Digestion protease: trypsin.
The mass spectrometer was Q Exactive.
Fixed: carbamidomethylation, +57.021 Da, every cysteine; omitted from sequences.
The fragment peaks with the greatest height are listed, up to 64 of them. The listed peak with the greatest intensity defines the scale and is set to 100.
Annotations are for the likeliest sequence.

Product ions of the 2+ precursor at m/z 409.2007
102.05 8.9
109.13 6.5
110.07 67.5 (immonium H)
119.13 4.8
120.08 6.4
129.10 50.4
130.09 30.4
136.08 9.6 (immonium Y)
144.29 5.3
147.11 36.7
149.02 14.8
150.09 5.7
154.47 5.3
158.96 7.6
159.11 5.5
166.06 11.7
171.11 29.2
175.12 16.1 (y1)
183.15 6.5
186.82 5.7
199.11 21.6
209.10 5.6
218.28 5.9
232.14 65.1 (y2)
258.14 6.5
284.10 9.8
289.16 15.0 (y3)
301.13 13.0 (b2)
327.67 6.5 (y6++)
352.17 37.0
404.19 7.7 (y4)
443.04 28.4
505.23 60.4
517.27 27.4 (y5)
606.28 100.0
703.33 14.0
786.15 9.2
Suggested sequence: YHLN[+0.9840]GGR
Reliability: 0.99
Alternative assignments: none in contention
Formula: C35H52N12O11
Precursor error: -1.2 ppm
Protein match: Fibronectin type-III domain-containing protein (HMPREF9195_00686, A0AA87NTW4)
Residues whose order the peaks leave open: none